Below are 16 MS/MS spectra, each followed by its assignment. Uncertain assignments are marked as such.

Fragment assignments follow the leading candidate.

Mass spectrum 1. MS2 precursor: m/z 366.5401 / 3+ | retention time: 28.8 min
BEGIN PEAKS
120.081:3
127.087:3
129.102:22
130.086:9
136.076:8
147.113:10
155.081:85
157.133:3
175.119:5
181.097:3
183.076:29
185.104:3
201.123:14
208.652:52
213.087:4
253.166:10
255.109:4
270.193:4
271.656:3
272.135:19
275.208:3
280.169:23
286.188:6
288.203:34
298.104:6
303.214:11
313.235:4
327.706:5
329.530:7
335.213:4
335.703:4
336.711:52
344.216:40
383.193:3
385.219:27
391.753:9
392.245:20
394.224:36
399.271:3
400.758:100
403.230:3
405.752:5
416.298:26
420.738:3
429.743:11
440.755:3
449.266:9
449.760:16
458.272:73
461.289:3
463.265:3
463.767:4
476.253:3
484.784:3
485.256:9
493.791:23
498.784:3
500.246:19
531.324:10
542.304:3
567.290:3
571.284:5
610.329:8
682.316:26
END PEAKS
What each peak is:
400.758 y6^2
155.081 a2
458.272 y7^2
208.652 y3^2
344.216 y5^2
183.076 b2
385.219 int. DIR
416.298 y3
682.316 b6
493.791 y8^2
129.102 y1-18
392.245 y6-17^2
500.246 int. DIRD
272.135 int. RD
449.760 y7-17^2
303.214 y2
531.324 y4
147.113 y1
391.753 y6-18^2
130.086 y1-17
449.266 y7-18^2
329.530 y8^3
286.188 y2-17
298.104 b3
335.703 y5-17^2
270.193 int. IR
335.213 y5-18^2
399.271 y3-17
476.253 b8^2
567.290 b5
484.784 y8-18^2
Proposed sequence: (pyro)-EADIRDLRK
Probability: 0.90
Molecular formula: C46H80N16O15; Theoretical neutral mass: 1096.5989 Da

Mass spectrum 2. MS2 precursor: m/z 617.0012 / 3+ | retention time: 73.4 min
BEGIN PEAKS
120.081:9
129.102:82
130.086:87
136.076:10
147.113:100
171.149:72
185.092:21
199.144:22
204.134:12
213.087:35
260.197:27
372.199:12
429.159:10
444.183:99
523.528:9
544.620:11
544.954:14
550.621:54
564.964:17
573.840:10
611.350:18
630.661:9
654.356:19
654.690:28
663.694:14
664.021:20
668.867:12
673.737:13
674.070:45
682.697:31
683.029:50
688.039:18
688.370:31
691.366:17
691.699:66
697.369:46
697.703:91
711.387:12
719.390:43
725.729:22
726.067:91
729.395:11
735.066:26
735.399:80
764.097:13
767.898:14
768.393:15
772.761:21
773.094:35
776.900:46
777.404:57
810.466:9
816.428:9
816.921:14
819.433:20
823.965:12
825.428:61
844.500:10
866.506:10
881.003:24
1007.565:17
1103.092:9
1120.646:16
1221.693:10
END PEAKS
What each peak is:
147.113 y1
130.086 y1-17
129.102 y1-18
171.149 a2
825.428 y15^2
777.404 y14^2+i
550.621 y15^3
776.900 y14^2
719.390 y13^2
199.144 b2
611.350 y11^2
1007.565 y9
1120.646 y10
768.393 y14-17^2
767.898 y14-18^2
816.921 y15-17^2
204.134 y2
668.867 y12^2
1221.693 y11
844.500 y8
429.159 int. PDTD
136.076 imm. Y
816.428 y15-18^2
Proposed sequence: VVPDTDTLYVRLASNGK picked at isotope +1
Probability: 0.99
Molecular formula: C81H134N22O27; Theoretical neutral mass: 1846.9789 Da

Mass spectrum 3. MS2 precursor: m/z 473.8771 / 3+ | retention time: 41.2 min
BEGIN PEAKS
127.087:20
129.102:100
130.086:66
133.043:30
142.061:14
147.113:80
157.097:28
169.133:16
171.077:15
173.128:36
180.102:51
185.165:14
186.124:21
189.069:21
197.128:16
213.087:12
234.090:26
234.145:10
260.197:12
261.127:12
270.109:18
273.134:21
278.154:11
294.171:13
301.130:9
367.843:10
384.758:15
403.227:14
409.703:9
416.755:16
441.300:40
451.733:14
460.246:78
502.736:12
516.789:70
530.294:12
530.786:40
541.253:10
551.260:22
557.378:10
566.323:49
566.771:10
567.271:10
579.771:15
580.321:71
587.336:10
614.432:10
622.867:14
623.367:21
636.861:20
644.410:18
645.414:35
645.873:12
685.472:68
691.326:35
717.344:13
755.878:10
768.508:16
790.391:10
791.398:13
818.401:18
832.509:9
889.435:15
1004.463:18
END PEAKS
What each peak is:
129.102 y1-18
147.113 y1
130.086 y1-17
133.043 a1
234.090 a2
551.260 y10^2
818.401 y7
1004.463 y9
270.109 int. GPD
889.435 y8
579.771 y11^2
502.736 y9^2
261.127 y2-17
278.154 y2
367.843 y10^3
409.703 y7^2
Proposed sequence: C(cam)TGPDAGAH(cam)FAMK
Probability: 0.70

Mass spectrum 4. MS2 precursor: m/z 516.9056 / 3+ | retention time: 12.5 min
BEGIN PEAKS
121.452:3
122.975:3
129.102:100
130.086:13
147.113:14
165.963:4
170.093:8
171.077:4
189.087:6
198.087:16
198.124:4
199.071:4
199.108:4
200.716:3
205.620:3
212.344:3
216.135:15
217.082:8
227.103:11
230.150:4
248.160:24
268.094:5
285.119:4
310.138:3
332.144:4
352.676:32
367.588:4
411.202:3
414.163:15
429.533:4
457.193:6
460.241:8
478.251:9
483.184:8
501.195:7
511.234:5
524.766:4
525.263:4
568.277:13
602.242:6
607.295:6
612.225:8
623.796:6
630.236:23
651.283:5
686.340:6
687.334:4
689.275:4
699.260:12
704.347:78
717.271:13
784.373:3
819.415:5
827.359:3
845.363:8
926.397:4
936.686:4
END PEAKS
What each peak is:
129.102 y1-18
704.347 y6
352.676 y6^2
248.160 y2
630.236 b6
198.087 b2-18
414.163 b4
216.135 int. SK
147.113 y1
130.086 y1-17
717.271 b7
568.277 y10^2
699.260 b7-18
227.103 int. PE
478.251 y4
845.363 b8
612.225 b6-18
483.184 b5-18
460.241 y8^2
217.082 int. SE
501.195 b5
189.087 int. SE-28
607.295 y5
623.796 y11^2
602.242 a6
686.340 y6-18
457.193 int. PETE
511.234 p-17^3
651.283 b12^2
199.108 int. PE-28
285.119 b3-18
199.071 b2-17
198.124 int. SK-18
524.766 y9^2
689.275 a7
230.150 y2-18
332.144 int. TET
827.359 b8-18
Proposed sequence: QSSE(-h2o)SESKPETETK
Probability: 0.40
Alternatives: QSS(-h2o)ESESKPETETK, 0.40; QS(-h2o)SESESKPETETK, 0.05
Too few site-determining ions to place the modification firmly.

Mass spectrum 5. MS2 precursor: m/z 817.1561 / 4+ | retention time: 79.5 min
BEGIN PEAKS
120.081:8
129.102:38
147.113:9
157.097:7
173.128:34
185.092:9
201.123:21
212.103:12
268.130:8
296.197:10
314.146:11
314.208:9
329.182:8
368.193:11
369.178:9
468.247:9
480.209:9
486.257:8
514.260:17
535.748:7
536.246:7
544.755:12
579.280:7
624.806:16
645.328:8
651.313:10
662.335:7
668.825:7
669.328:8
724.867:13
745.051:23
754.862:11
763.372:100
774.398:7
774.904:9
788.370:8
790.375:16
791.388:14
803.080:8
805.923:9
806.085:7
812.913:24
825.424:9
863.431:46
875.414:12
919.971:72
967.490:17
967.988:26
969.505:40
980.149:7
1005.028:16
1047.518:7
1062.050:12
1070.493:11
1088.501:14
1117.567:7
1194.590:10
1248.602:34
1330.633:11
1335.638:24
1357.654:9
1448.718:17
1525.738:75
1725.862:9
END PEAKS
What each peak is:
129.102 y1-18
1248.602 y11
967.988 y18^2+i
1335.638 y12
1448.718 y13
967.490 y18^2
790.375 b7
624.806 y11^2
1088.501 b10
724.867 y13^2
544.755 b10^2
1330.633 b12
1070.493 b10-18
651.313 y6
296.197 int. TVL-18
314.208 int. TVL
147.113 y1
774.904 y14^2+i
486.257 int. PSTTV
645.328 y18^3
120.081 imm. F
788.370 y7
774.398 y14^2
536.246 b10-17^2
535.748 b10-18^2
Proposed sequence: FEKPNSSPNSIEPSTTVLSPYISHGC(cam)LSSK picked at isotope +2
Probability: 0.90
Molecular formula: C142H223N37O49S; Theoretical neutral mass: 3262.5816 Da

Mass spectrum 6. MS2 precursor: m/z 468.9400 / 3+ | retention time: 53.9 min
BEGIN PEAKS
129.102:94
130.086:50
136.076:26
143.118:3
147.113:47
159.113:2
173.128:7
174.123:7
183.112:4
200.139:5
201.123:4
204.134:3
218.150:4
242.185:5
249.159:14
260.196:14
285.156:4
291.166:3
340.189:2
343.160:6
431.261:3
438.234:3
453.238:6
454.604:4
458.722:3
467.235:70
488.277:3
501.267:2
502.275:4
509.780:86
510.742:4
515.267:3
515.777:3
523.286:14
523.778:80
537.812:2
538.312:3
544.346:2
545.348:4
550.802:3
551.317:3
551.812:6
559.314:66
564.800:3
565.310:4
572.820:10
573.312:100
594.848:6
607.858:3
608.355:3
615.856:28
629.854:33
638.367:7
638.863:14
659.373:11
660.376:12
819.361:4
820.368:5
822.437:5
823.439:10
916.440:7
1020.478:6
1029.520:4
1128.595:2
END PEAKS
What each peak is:
573.312 b10^2
129.102 y1-18
523.778 b9^2
467.235 b8^2
130.086 y1-17
147.113 y1
629.854 b11^2
136.076 imm. Y
260.196 y2
916.440 b8-17
594.848 y10-17^2
242.185 y2-18
1029.520 b9-17
551.317 b5-18
515.267 b9-17^2
458.722 b8-17^2
564.800 b10-17^2
1128.595 b10-17
Proposed sequence: (carb)-GVGRRYSNIVLK
Probability: 0.30

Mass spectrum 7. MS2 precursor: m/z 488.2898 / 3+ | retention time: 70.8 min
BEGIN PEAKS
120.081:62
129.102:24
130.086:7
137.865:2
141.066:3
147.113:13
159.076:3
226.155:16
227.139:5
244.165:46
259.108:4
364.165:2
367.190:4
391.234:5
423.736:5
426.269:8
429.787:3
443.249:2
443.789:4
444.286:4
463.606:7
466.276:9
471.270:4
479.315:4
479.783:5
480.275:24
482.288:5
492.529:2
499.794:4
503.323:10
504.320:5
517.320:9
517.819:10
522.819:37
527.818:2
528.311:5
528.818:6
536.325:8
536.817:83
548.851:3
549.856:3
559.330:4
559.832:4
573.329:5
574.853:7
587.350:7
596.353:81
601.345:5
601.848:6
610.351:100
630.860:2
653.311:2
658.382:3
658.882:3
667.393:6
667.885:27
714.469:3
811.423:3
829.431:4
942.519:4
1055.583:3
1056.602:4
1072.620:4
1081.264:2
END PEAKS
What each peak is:
610.351 b9^2
536.817 b8^2
120.081 imm. F
244.165 y2
129.102 y1-18
480.275 b7^2
226.155 y2-18
147.113 y1
426.269 y10^3
130.086 y1-17
601.848 b9-18^2+i
423.736 b6^2
391.234 y3
227.139 y2-17
504.320 y4
482.288 p-18^3
601.345 b9-18^2
829.431 b6-17
367.190 b5^2
942.519 b7-17
479.315 y8^2
1072.620 b8
471.270 b7-18^2
658.882 b10^2
548.851 y9-17^2
159.076 a1
Proposed sequence: E(cam)YRARLILFPK
Probability: 0.30
Alternatives: (cam)-EYRARLILFPK, 0.25
Too few site-determining ions to place the modification firmly.

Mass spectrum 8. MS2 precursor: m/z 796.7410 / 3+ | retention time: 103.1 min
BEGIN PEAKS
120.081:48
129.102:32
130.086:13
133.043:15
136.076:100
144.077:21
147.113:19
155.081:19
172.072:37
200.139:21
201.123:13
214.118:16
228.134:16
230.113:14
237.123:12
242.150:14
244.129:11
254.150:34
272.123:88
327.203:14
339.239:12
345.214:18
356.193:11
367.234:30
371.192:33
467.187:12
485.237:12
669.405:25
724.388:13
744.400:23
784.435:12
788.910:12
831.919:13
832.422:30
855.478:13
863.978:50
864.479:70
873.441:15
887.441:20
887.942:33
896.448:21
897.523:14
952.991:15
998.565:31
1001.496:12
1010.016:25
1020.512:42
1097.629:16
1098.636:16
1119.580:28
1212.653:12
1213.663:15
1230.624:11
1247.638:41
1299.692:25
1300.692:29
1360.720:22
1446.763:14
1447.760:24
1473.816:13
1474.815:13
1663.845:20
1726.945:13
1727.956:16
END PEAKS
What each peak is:
272.123 b2
120.081 imm. F
887.942 y16-17^2+i
371.192 b3
129.102 y1-18
998.565 y9
1300.692 y12+i
669.405 y6
1299.692 y12
1447.760 y13+i
887.441 y16-17^2
147.113 y1
345.214 y3
1098.636 y10+i
1097.629 y10
1213.663 y11+i
1446.763 y13
897.523 y8
327.203 y3-18
130.086 y1-17
831.919 y15^2
485.237 b4
784.435 y7
1212.653 y11
244.129 a2
356.193 int. NLQ
Proposed sequence: (carb)-DIVNLQSEFSDVTLDRPAPTK
Probability: 0.85
Molecular formula: C103H166N28O37; Theoretical neutral mass: 2387.1969 Da

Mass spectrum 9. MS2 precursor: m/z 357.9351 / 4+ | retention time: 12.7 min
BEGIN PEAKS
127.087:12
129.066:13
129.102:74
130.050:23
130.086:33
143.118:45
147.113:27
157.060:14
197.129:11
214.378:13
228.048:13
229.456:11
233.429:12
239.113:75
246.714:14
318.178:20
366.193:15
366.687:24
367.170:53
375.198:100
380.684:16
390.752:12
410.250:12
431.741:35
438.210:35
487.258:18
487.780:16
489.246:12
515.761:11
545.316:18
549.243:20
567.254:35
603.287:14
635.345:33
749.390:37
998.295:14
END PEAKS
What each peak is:
375.198 y7^2
239.113 b2
129.102 y1-18
367.170 b3
749.390 y7
438.210 b4
431.741 y8^2
567.254 b5
635.345 y6
130.086 y1-17
147.113 y1
366.687 y7-17^2
549.243 b5-18
318.178 y6^2
487.258 y9-18^2
366.193 y7-18^2
Proposed sequence: THQAEINSRTGSK
Probability: 0.99
Molecular formula: C57H97N21O22; Theoretical neutral mass: 1427.7117 Da

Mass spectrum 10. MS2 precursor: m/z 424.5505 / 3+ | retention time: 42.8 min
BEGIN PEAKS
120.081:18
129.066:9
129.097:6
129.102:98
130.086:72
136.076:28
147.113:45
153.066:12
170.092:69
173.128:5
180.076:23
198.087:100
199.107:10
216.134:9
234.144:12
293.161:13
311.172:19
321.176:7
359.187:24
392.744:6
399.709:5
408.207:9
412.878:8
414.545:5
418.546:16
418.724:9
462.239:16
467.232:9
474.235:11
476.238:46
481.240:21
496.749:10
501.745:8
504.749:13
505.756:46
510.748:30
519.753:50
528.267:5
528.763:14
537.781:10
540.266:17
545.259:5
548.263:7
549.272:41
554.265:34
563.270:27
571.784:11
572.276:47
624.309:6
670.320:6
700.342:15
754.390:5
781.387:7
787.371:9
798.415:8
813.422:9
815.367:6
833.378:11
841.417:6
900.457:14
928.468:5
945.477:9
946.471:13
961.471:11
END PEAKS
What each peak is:
198.087 b2
129.102 y1-18
130.086 y1-17
170.092 a2
519.753 b9^2
476.238 b8^2
147.113 y1
554.265 b10-18^2
510.748 b9-18^2
136.076 imm. Y
563.270 b10^2
359.187 b6^2
180.076 b2-18
481.240 y8^2
311.172 b3
120.081 imm. F
418.546 p-18^3
700.342 b6-17
293.161 b3-18
234.144 y2
474.235 b4
961.471 y8
537.781 y9^2
467.232 b8-18^2
408.207 y4
216.134 y2-18
798.415 y7
781.387 y7-17
321.176 y3
399.709 y7^2
Proposed sequence: QS(-h2o)IYSRFSSSK
Probability: 0.90
Molecular formula: C56H86N16O18; Theoretical neutral mass: 1270.6306 Da

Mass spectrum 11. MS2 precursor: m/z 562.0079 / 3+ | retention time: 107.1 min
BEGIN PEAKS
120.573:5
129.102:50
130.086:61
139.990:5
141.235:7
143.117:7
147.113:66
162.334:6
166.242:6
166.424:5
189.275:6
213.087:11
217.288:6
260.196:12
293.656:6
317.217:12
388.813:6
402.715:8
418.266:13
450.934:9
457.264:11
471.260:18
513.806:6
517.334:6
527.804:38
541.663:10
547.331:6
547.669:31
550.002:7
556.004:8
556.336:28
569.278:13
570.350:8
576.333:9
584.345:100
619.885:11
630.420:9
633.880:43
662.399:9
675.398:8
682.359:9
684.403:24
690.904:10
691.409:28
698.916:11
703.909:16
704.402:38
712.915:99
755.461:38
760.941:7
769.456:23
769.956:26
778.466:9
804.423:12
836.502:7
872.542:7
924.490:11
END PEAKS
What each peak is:
584.345 b9^2
712.915 b12^2
147.113 y1
130.086 y1-17
129.102 y1-18
633.880 b10^2
527.804 b8^2
704.402 b12-17^2
556.336 p-17^3
769.956 b13^2+i
684.403 b11^2
769.456 b13^2
471.260 b7^2
703.909 b12-18^2
418.266 y4
569.278 b4-17
317.217 y3
260.196 y2
924.490 b7-17
457.264 b3
682.359 b5-17
630.420 y6
556.004 p-18^3
675.398 b11-18^2
872.542 y8
760.941 b13-17^2
517.334 y5
293.656 b4^2
Proposed sequence: (carb)-TRREILELLVTGLK
Probability: 0.65

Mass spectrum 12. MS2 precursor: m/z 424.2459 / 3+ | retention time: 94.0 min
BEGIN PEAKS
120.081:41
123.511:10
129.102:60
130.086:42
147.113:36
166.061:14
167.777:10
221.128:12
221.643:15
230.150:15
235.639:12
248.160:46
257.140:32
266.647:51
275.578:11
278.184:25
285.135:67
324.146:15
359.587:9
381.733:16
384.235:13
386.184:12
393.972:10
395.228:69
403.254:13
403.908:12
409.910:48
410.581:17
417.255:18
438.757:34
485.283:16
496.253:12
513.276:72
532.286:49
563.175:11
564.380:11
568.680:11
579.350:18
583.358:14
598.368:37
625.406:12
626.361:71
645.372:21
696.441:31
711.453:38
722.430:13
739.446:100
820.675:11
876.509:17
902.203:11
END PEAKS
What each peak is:
739.446 b6
513.276 b4
626.361 b5
395.228 y3
285.135 int. HF
129.102 y1-18
266.647 y4^2
532.286 y4
248.160 y2
130.086 y1-17
120.081 imm. F
711.453 a6
598.368 a5
147.113 y1
438.757 b7^2
257.140 b4^2
645.372 y5
876.509 b7
485.283 a4
230.150 y2-18
384.235 b3
496.253 b4-17
386.184 int. HFT
Proposed sequence: (carb)-AIRELLHFTK
Probability: 0.85
Molecular formula: C58H95N17O15; Theoretical neutral mass: 1269.7194 Da

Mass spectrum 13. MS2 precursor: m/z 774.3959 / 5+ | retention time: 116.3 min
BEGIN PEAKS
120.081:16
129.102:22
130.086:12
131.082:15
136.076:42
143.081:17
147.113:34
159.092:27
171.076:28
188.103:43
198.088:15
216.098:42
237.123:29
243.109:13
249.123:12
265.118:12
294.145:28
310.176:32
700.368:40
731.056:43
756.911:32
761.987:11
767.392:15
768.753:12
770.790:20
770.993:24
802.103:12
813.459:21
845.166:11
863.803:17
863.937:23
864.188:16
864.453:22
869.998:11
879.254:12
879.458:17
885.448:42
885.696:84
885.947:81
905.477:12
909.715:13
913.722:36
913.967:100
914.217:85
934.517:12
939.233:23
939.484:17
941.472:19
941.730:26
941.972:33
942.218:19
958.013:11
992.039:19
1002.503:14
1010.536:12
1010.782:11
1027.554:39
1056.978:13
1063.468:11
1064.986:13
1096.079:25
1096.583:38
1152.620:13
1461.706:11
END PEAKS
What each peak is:
188.103 a2
731.056 y21^3
216.098 b2
885.448 b8
136.076 imm. Y
700.368 y14^2
1027.554 y20^2
1096.583 y21^2+i
147.113 y1
310.176 y2
756.911 y15^2
159.092 imm. W
1096.079 y21^2
770.993 p-17^5+i
129.102 y1-18
813.459 y16^2
770.790 p-17^5
992.039 y19^2
863.803 y24^3
120.081 imm. F
198.088 b2-18
1002.503 y10
1064.986 b18^2
1152.620 y22^2
130.086 y1-17
768.753 y22^3
934.517 y18^2
869.998 y17^2
Proposed sequence: NTLSPRESYDDWVIHADEILIGARIGSGSFGTVYK picked at isotope +1
Probability: 0.90
Molecular formula: C173H264N46O55; Theoretical neutral mass: 3865.9275 Da

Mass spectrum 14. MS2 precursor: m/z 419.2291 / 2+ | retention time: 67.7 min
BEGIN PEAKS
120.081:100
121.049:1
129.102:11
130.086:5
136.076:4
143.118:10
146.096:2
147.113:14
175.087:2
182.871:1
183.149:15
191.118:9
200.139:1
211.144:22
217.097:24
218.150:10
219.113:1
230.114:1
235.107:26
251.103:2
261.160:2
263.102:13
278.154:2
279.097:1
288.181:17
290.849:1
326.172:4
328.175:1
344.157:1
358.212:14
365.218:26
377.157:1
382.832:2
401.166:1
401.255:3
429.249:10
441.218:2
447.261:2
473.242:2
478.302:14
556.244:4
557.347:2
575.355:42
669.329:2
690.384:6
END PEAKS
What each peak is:
120.081 imm. F
575.355 y5
365.218 y3
235.107 a2
211.144 int. PL
288.181 y5^2
183.149 int. PL-28
358.212 int. PLF
147.113 y1
478.302 y4
263.102 b2
129.102 y1-18
218.150 y2
429.249 int. PLFA
191.118 int. FA-28
690.384 y6
130.086 y1-17
326.172 int. DPL
473.242 b4
261.160 int. LF
219.113 int. FA
200.139 y2-18
Proposed sequence: FDPLFAK
Probability: 0.99
Molecular formula: C42H60N8O10; Theoretical neutral mass: 836.4432 Da

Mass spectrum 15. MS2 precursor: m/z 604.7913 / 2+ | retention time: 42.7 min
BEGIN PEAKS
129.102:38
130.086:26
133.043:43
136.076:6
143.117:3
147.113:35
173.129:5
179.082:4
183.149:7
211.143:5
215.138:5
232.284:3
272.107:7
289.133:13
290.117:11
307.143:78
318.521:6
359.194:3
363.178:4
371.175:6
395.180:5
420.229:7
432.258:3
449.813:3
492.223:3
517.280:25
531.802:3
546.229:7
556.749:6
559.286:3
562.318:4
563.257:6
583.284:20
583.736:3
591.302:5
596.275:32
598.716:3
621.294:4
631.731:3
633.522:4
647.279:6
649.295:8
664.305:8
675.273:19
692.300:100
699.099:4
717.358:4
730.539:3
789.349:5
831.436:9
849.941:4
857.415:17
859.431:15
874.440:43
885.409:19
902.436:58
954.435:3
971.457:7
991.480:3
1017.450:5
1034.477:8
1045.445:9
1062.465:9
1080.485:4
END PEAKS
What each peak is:
692.300 b5
307.143 y2
902.436 b7
874.440 a7
133.043 imm. C(cam)
129.102 y1-18
147.113 y1
596.275 p-17^2
130.086 y1-17
517.280 y4
885.409 b7-17
675.273 b5-17
289.133 y2-18
290.117 y2-17
1045.445 b8-17
1062.465 b8
1034.477 a8
664.305 a5
420.229 y3
183.149 int. PL-28
546.229 b4-17
371.175 int. PLC(cam)
563.257 b4
136.076 imm. Y
789.349 b6
395.180 b6^2
211.143 int. PL
179.082 a1
717.358 y6
363.178 b2
492.223 b3
Proposed sequence: (carb)-YREAEPLC(cam)K
Probability: 0.90
Molecular formula: C51H81N15O17S; Theoretical neutral mass: 1207.5656 Da

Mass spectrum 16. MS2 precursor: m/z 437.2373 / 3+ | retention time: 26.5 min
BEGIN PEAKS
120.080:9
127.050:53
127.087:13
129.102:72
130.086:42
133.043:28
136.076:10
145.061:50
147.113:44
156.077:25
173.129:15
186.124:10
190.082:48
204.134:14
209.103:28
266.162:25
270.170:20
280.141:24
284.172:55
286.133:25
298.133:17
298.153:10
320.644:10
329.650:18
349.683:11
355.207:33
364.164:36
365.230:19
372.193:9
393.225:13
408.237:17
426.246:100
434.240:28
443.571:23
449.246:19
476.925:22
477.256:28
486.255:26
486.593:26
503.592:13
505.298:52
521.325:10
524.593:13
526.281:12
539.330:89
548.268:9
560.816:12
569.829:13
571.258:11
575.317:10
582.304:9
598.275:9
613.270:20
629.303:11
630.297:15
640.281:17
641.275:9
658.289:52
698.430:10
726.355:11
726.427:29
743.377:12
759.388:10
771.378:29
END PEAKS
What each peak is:
426.246 y4
539.330 y5
129.102 y1-18
284.172 y2
658.289 b5
505.298 y9^2
145.061 a1
147.113 y1
130.086 y1-17
355.207 y3
771.378 b6
209.103 int. AH
286.133 b4^2
266.162 y2-18
280.141 int. AAH
270.170 y5^2
329.650 b5^2
408.237 y4-18
640.281 b5-18
630.297 a5
393.225 int. LAAH
560.816 y10-17^2
743.377 a6
571.258 b4
320.644 b5-18^2
582.304 b10^2
Proposed sequence: (cam)-DQNRSILAAHK
Probability: 0.75

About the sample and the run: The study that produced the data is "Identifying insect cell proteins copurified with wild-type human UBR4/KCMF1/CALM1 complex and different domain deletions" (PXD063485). Sample organism: Trichoplusia ni. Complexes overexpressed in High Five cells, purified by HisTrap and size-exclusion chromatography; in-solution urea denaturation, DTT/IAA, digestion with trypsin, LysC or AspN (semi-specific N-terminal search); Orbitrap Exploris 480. Recorded for this sample: strain: High Five cells; material: purified recombinant human UBR4/KCMF1/CALM1 complex with copurified insect proteins; extract: HisTrap affinity and size-exclusion purification. Digest: trypsin. Acquisition: HCD on Orbitrap Exploris 480.